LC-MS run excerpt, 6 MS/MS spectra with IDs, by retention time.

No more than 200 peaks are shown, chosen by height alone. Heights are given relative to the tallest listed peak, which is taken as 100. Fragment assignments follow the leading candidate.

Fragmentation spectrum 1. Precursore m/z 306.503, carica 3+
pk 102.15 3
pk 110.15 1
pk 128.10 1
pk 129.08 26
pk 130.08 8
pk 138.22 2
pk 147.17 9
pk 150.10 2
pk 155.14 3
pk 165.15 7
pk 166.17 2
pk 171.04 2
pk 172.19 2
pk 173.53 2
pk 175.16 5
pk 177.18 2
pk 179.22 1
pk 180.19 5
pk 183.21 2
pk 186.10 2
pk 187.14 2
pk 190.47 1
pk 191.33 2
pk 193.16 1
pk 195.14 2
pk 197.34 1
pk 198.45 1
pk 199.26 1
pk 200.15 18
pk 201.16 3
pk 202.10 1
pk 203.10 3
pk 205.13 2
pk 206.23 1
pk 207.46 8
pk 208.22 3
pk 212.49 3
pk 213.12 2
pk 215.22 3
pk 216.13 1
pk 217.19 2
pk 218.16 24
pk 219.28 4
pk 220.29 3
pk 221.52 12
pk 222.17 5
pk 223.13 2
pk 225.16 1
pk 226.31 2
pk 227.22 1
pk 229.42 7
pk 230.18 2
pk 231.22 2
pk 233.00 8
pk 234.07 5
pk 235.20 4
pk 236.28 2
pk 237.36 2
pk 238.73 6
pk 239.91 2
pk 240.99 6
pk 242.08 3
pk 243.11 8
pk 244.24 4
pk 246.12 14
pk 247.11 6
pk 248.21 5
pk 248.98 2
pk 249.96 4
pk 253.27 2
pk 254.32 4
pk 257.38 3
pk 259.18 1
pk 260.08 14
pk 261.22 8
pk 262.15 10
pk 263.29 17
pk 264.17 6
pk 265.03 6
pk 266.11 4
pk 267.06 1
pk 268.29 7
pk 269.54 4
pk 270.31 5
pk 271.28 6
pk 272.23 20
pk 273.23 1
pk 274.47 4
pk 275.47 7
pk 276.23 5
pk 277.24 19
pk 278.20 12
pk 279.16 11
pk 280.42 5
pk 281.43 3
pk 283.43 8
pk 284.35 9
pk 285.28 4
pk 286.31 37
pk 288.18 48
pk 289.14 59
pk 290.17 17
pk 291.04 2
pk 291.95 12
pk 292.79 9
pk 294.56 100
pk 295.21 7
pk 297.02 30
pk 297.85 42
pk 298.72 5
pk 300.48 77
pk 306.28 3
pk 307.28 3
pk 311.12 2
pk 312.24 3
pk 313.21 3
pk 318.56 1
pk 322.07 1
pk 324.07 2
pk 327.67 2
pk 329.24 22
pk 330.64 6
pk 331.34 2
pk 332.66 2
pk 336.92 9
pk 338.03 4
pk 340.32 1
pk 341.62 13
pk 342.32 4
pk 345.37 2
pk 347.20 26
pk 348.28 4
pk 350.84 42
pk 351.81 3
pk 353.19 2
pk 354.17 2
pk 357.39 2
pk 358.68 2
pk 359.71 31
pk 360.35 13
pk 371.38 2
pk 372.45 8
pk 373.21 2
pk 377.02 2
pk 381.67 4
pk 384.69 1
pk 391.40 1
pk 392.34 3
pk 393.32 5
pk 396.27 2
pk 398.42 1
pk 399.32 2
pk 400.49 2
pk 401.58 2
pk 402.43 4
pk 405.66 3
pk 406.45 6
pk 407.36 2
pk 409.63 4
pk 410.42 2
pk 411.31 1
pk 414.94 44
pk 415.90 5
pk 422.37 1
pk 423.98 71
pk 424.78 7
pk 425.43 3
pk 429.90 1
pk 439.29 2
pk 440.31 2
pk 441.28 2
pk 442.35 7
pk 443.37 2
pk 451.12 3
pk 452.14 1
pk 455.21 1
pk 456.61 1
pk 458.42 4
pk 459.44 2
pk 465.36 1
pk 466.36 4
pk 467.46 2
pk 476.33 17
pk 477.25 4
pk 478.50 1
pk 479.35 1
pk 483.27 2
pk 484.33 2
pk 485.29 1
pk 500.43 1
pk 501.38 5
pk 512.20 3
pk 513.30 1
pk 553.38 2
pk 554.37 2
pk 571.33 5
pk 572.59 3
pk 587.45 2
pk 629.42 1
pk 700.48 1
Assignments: 129.08 -> y1-18, 147.17 -> y1, 200.15 -> b2, 218.16 -> y2, 221.52 -> b4(2+), 286.31 -> b5(2+), 300.48 -> prec-18(3+), 329.24 -> y3-18, 347.20 -> y3, 350.84 -> b6(2+), 359.71 -> y6(2+), 423.98 -> y7(2+), 442.35 -> b4, 443.37 -> b4 M+1, 476.33 -> y4, 477.25 -> y4 M+1, 571.33 -> b5
Best match: AKLEEEAK
Estimated confidence: 99%
Elemental formula: C39H68N10O15 | Matched intensity: 30% | Protein's organism: Clostridioides difficile

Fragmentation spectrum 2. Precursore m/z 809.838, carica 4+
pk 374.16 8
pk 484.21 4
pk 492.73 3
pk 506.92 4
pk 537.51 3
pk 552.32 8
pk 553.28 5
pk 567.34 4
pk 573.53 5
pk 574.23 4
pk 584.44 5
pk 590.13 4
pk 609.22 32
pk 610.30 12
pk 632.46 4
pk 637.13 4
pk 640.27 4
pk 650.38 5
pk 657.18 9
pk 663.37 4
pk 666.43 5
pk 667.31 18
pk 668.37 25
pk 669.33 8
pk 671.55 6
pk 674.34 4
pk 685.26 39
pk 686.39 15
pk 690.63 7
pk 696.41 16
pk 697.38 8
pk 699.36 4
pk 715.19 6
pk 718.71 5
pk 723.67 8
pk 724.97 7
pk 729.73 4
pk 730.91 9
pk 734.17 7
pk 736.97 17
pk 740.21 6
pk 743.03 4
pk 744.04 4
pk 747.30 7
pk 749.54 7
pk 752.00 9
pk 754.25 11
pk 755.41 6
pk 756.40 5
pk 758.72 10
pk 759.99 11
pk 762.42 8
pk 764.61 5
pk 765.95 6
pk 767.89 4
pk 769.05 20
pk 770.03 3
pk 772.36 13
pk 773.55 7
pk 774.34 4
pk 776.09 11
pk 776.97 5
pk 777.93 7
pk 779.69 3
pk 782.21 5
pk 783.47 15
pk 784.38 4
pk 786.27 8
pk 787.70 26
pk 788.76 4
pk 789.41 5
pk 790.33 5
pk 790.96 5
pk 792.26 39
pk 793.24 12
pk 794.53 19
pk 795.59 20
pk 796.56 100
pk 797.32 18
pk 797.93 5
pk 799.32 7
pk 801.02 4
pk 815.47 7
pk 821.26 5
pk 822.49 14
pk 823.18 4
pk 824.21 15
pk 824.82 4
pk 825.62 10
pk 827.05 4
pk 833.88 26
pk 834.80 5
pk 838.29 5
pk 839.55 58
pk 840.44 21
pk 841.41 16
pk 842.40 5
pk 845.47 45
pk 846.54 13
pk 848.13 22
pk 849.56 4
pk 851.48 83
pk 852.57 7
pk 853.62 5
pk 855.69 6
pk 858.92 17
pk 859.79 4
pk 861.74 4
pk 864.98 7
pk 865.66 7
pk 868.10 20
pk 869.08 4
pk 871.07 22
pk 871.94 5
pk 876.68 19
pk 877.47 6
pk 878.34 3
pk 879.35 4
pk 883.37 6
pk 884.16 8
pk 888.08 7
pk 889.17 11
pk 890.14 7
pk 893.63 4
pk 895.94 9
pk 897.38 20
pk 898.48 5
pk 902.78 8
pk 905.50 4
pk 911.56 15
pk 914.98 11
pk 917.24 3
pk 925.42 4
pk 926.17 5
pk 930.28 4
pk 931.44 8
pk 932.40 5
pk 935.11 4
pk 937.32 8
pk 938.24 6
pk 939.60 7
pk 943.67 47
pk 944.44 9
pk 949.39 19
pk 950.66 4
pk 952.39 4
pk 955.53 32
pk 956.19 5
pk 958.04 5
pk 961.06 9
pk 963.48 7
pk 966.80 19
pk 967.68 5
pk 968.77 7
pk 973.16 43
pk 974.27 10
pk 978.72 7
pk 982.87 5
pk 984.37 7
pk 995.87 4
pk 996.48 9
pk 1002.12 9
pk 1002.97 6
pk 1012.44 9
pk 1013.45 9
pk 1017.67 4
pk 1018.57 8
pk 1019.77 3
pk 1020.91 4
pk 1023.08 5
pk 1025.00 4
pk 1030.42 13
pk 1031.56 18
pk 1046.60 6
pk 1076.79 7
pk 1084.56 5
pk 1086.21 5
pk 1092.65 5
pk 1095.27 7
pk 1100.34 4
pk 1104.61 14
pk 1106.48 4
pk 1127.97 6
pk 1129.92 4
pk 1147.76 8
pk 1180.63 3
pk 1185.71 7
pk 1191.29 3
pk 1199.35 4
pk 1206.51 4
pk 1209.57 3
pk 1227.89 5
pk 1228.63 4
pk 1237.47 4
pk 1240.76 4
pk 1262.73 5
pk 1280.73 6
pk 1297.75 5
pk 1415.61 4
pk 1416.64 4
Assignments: 374.16 -> b4, 552.32 -> y6, 609.22 -> y7, 610.30 -> y7 M+1, 667.31 -> b7-18, 668.37 -> b7-17, 669.33 -> b7-17 M+1, 685.26 -> b7, 686.39 -> b7 M+1, 696.41 -> y8, 697.38 -> y8 M+1, 754.25 -> b8-18, 755.41 -> b8-18 M+1, 772.36 -> b8, 773.55 -> b8 M+1, 783.47 -> y9, 784.38 -> y9 M+1, 868.10 -> y22(2+), 895.94 -> b20(2+), 897.38 -> y11, 898.48 -> y11 M+1, 911.56 -> y23(2+), 984.37 -> y12, 1030.42 -> b11, 1415.61 -> b15, 1416.64 -> b15 M+1
Best match: GDNSPTISGNSPSSNSSGGSSSSGGSSGGSSGGSSSSK
Estimated confidence: 99%
Elemental formula: C119H194N42O64 | Matched intensity: 17%

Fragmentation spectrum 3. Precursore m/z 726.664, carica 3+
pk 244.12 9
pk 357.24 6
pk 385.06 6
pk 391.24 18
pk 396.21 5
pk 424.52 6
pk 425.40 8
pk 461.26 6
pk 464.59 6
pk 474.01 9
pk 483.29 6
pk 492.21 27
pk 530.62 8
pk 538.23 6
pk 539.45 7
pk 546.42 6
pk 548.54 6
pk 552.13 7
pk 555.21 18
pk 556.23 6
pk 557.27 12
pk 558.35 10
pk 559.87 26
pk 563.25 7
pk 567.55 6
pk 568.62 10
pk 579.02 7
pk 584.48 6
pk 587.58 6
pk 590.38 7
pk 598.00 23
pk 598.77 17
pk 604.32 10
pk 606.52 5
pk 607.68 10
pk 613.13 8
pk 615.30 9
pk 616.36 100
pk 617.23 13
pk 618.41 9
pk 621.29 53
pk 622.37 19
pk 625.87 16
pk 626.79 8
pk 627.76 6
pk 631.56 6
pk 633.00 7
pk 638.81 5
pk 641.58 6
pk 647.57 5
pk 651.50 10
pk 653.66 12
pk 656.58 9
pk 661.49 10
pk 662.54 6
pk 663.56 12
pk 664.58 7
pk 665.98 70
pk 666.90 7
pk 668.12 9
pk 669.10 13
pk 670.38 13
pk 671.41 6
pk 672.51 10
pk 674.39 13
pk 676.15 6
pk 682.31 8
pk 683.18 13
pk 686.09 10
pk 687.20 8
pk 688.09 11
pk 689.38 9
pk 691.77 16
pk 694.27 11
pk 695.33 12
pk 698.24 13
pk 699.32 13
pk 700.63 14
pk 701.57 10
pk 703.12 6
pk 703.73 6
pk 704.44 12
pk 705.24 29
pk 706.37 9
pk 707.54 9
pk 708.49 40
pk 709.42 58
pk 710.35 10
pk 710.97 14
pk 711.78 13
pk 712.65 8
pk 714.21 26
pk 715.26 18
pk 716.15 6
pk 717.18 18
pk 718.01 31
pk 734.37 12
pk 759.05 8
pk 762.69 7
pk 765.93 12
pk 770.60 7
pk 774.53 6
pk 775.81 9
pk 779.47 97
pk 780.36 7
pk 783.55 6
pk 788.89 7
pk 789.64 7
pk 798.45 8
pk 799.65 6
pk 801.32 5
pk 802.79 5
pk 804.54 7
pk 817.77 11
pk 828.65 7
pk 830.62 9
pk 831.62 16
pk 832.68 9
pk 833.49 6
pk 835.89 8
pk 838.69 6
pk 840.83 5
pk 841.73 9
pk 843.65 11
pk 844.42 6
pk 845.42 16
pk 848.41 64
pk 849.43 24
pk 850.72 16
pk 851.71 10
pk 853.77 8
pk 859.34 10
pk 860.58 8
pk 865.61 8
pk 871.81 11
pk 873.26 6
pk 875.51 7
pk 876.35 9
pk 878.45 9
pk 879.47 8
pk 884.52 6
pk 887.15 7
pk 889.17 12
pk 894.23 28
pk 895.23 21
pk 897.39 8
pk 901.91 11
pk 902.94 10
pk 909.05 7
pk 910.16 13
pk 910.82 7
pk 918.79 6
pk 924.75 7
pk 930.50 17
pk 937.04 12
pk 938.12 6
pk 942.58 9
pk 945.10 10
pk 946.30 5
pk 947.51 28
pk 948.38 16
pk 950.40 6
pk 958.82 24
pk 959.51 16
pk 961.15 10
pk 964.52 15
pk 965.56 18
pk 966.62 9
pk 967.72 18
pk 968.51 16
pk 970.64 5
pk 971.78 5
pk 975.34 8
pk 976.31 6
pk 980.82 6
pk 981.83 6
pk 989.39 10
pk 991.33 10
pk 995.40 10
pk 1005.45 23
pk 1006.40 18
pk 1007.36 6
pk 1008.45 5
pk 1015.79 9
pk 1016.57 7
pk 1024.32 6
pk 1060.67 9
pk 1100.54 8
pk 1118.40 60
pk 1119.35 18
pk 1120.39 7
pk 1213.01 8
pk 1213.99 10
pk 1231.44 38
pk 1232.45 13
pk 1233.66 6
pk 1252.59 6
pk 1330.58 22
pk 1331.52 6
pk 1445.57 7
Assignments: 244.12 -> y2, 391.24 -> y3, 492.21 -> y4, 559.87 -> b11(2+), 616.36 -> b12(2+), 621.29 -> y5, 622.37 -> y5 M+1, 665.98 -> b13(2+), 734.37 -> y6, 779.47 -> b15(2+), 831.62 -> y14(2+), 848.41 -> y7, 849.43 -> y7 M+1, 876.35 -> b9, 930.50 -> y8-17, 947.51 -> y8, 948.38 -> y8 M+1, 1060.67 -> y9, 1118.40 -> b11, 1119.35 -> b11 M+1, 1231.44 -> b12, 1232.45 -> b12 M+1, 1330.58 -> b13, 1331.52 -> b13 M+1
Best match: TGEGDGDDEEILVNLETM(+15.99)PK
Estimated confidence: 99%
Elemental formula: C89H144N22O39S | Matched intensity: 30% | Protein's organism: Clostridioides difficile

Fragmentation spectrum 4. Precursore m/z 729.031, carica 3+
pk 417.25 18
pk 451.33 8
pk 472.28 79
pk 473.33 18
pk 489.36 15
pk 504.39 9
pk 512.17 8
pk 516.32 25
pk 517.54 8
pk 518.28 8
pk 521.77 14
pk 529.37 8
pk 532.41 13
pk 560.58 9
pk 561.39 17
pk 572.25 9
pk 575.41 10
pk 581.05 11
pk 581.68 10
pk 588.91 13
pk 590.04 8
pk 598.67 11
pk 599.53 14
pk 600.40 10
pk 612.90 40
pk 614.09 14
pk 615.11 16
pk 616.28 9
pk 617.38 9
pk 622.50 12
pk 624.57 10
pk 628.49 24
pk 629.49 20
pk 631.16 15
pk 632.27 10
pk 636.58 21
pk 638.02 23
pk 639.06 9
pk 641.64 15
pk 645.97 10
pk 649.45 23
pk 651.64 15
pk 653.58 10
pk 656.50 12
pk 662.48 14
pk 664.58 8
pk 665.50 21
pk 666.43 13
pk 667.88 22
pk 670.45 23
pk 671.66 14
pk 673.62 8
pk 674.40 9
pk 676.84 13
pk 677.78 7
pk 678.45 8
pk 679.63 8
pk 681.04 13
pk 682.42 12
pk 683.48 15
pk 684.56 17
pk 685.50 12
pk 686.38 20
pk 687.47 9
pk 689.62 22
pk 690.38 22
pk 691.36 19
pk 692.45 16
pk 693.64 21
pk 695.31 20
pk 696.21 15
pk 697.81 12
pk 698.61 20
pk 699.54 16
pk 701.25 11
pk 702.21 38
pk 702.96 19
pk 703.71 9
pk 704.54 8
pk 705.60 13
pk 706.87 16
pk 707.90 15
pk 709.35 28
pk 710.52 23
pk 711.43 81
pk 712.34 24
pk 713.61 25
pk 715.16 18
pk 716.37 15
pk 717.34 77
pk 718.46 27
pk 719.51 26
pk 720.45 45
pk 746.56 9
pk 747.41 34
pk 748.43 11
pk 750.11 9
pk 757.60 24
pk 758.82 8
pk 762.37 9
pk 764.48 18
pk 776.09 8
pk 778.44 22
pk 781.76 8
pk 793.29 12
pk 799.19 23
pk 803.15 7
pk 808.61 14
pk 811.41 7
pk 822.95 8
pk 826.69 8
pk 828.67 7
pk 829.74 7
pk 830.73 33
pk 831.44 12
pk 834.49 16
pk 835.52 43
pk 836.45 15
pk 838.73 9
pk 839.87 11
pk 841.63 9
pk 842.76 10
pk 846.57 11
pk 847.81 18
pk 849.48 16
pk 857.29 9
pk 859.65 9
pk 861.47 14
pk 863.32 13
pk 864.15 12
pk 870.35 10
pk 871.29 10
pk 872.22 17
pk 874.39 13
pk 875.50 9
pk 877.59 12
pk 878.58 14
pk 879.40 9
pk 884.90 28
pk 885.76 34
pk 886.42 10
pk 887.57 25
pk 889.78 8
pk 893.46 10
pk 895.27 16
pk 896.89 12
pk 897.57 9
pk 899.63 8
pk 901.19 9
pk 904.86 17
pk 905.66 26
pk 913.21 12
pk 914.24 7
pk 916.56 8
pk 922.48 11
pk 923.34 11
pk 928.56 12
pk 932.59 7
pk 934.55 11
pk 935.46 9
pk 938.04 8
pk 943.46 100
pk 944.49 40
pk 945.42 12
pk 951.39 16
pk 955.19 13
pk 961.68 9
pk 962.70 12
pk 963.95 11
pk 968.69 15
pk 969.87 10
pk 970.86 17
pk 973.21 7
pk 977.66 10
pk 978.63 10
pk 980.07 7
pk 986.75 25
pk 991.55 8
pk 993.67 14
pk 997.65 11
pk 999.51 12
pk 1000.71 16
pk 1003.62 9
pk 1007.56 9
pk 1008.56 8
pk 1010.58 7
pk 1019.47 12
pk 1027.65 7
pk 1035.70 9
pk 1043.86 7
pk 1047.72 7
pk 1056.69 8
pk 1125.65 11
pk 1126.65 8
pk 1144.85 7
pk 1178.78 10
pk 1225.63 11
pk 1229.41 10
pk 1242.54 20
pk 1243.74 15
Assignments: 417.25 -> b4, 472.28 -> y9(2+) or b10(2+), 516.32 -> b5, 575.41 -> y5, 612.90 -> b13-18(2+) or y12-18(2+), 670.45 -> y13(2+) or b14(2+), 690.38 -> y6, 747.41 -> y7, 835.52 -> y17(2+), 846.57 -> y8 or b9, 943.46 -> y9 or b10, 1056.69 -> b11
Best match: GMEVVDTGGPISVPVGDETLGR
Estimated confidence: 90%
Elemental formula: C92H153N25O34S | Matched intensity: 13% | Protein's organism: Clostridioides difficile

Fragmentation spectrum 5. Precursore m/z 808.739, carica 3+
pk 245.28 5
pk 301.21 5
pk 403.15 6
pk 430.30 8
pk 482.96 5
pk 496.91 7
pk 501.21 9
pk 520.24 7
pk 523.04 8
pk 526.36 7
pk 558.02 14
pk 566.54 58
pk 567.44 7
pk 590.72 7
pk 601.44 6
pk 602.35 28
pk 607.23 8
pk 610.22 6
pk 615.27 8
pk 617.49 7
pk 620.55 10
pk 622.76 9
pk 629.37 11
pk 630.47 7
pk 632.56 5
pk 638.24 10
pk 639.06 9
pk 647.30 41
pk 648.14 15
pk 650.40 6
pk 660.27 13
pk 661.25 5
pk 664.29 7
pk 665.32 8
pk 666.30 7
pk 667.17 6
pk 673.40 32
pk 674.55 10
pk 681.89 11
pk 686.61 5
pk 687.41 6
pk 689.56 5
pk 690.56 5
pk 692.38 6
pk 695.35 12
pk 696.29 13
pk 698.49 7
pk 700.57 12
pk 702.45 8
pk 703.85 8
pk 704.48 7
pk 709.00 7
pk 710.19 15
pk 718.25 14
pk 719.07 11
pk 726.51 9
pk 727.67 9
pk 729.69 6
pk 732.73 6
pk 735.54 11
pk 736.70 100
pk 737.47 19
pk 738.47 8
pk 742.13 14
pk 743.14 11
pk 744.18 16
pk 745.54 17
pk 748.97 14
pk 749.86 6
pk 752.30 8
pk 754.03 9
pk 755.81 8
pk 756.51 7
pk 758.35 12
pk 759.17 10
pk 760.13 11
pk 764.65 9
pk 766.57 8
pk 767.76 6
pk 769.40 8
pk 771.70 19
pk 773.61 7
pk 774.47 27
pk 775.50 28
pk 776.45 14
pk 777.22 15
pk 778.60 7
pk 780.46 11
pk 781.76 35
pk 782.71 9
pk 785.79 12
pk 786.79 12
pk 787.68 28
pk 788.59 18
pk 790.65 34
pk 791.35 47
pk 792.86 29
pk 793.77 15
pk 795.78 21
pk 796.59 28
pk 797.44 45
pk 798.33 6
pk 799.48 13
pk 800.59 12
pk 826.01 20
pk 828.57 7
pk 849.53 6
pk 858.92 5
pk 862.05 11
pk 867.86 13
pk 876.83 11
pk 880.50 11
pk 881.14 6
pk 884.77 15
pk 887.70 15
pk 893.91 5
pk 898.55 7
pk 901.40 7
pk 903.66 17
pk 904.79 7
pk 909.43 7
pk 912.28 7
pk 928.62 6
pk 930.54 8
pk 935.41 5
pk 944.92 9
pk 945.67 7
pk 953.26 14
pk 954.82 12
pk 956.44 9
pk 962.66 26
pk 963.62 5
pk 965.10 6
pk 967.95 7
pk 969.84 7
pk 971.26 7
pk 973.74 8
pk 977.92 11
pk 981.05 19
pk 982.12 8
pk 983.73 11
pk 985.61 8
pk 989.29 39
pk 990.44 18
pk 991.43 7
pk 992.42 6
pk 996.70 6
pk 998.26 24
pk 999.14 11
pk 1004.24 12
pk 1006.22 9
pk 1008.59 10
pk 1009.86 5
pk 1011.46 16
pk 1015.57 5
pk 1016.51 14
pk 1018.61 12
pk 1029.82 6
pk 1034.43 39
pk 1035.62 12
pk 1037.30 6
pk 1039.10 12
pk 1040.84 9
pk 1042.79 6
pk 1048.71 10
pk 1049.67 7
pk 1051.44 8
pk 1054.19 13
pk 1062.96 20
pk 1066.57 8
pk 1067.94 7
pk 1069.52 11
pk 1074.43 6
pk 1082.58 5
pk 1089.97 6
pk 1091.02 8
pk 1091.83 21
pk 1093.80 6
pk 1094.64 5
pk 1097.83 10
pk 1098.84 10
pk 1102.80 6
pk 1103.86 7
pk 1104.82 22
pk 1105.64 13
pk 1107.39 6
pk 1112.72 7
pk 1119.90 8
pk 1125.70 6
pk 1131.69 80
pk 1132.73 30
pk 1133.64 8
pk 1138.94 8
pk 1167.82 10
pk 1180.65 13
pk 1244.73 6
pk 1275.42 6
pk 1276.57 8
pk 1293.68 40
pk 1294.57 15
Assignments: 301.21 -> y3, 430.30 -> y4, 566.54 -> y11(2+), 602.35 -> y6, 647.30 -> b12(2+) or b6-18, 665.32 -> b6, 673.40 -> y7, 674.55 -> y7 M+1, 736.70 -> y14(2+), 752.30 -> b7, 774.47 -> y8, 826.01 -> b15(2+), 880.50 -> y17(2+), 935.41 -> b9-18, 962.66 -> b18(2+), 989.29 -> b19-18(2+), 998.26 -> b19(2+), 1034.43 -> y10, 1035.62 -> y10 M+1, 1066.57 -> b10, 1091.02 -> b21(2+), 1091.83 -> y21(2+), 1131.69 -> y11, 1132.73 -> y11 M+1, 1180.65 -> b11, 1244.73 -> y12, 1293.68 -> b12, 1294.57 -> b12 M+1
Best match: ELSSTM(+15.99)SSNINLPFITATAEGPK
Estimated confidence: 99%
Elemental formula: C104H170N26O38S | Matched intensity: 28% | Protein's organism: Clostridioides difficile

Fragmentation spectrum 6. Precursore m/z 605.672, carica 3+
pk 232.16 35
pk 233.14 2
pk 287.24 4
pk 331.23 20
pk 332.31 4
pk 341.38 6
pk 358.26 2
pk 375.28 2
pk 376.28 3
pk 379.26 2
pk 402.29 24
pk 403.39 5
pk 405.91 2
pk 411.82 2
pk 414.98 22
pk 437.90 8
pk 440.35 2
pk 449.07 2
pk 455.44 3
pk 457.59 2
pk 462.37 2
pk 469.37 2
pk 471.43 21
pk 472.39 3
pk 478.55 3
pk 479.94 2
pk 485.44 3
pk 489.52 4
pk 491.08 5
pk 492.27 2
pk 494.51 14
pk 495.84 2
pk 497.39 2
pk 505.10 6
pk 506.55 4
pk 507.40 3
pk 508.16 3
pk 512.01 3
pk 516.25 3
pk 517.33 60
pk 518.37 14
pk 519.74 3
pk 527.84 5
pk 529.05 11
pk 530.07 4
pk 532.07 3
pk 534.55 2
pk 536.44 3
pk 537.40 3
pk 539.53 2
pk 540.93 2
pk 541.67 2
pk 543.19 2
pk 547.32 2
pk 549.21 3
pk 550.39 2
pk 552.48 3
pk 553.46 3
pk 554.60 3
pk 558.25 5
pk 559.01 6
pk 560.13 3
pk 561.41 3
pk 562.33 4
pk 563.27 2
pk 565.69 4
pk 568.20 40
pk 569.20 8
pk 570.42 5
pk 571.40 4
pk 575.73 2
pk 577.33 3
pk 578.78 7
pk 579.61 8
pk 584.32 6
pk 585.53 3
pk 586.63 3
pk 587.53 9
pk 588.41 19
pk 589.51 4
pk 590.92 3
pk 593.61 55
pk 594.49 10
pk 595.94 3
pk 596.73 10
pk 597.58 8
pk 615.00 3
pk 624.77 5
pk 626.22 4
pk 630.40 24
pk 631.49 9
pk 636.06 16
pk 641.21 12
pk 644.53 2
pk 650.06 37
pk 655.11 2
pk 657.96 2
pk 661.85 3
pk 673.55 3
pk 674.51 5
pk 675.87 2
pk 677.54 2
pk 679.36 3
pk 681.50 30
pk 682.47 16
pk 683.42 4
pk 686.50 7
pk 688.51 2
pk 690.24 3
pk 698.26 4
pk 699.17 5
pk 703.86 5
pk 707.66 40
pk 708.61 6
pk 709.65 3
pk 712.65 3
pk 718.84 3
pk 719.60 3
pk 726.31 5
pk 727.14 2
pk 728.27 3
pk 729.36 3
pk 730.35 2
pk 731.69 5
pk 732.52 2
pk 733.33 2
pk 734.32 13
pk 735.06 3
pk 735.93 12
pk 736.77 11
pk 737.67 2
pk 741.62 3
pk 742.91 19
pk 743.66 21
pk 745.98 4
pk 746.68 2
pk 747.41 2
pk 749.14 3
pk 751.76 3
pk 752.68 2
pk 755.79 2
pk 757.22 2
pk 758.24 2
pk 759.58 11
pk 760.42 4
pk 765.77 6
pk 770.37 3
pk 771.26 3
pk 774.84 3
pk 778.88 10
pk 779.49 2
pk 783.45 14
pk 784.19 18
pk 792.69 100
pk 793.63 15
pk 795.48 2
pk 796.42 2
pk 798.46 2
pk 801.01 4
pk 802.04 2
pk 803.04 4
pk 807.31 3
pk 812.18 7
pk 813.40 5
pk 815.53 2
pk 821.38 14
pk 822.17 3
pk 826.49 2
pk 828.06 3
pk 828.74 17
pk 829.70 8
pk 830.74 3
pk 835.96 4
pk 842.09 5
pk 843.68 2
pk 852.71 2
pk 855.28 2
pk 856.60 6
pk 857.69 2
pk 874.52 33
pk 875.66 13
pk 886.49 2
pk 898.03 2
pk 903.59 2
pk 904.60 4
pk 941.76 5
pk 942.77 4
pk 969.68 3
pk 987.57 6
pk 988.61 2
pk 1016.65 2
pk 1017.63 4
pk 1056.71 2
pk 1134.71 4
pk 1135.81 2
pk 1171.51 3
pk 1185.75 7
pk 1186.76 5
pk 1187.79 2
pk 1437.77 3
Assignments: 232.16 -> y2, 287.24 -> b3, 331.23 -> y3, 402.29 -> y4, 403.39 -> y4 M+1, 414.98 -> b8(2+), 437.90 -> y8(2+), 471.43 -> b9(2+), 494.51 -> y9(2+), 517.33 -> y5, 518.37 -> y5 M+1, 529.05 -> b10(2+), 568.20 -> y10(2+), 593.61 -> b11(2+), 630.40 -> y6, 631.49 -> y6 M+1, 650.06 -> b12(2+), 681.50 -> b7, 682.47 -> b7 M+1, 707.66 -> b13(2+), 742.91 -> b14(2+), 759.58 -> y7, 760.42 -> y7 M+1, 783.45 -> b15-18(2+), 792.69 -> b15(2+), 821.38 -> b16(2+), 874.52 -> y8, 875.66 -> y8 M+1, 987.57 -> y9, 988.61 -> y9 M+1, 1134.71 -> y10, 1135.81 -> y10 M+1, 1185.75 -> b11, 1186.76 -> b11 M+1
Best match: KSAPAIIFIDEIDAVGR
Estimated confidence: 99%
Elemental formula: C82H135N21O25 | Matched intensity: 51%

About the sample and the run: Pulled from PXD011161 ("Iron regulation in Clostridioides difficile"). The biological source of the sample is Clostridioides difficile 050-P50-2011. The enzyme used for digestion was trypsin. Instrument: LTQ Orbitrap Elite; fragmentation: CID. Expect fragment mass errors of up to 0.5 m/z.